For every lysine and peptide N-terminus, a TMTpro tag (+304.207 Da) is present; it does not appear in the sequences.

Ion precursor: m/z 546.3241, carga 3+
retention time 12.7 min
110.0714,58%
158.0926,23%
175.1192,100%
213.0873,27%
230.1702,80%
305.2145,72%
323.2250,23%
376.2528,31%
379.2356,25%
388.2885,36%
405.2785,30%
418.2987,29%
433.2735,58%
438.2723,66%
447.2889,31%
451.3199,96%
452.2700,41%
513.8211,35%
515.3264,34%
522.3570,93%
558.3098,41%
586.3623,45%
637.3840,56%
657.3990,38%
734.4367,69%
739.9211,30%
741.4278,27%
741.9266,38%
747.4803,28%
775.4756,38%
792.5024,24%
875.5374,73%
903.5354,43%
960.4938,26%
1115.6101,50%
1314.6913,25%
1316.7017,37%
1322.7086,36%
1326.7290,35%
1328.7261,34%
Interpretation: RAAATQPDAK
Conf.: high
Other candidates: none found
Modifications: only the fixed ones | Elemental formula: C58[13C]14H123N17[15N]4O21 | Monoisotopic mass: 1635.9553 Da | Mass error: -3.0 ppm | Bond coverage: 5 of 9 | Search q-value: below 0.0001 | From protein: Staphylococcal nuclease domain-containing protein 1 (SND1, Q7KZF4) | Species: Homo sapiens | Measured neutral mass: 1635.950 Da
Fragment assignments: y1 451.3199, y2 522.3570, y3 637.3840, y4 734.4367, b5 775.4756, b6 903.5354, b6 2+ 452.2700, b8 1115.6101, b8 2+ 558.3098, b2-NH3 515.3264, b3-NH3 586.3623, b4-NH3 657.3990, b5-H2O 2+ 379.2356, a5 747.4803, a6 875.5374, cleaved tag 305.2145

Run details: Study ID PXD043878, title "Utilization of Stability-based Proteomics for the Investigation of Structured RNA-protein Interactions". Material from Homo sapiens was analysed. Recorded for this sample: strain: LNCaP; material: nuclear lysate. The proteins were cleaved with trypsin. The mass spectrometer used was Orbitrap Exploris 480, with HCD as the fragmentation method.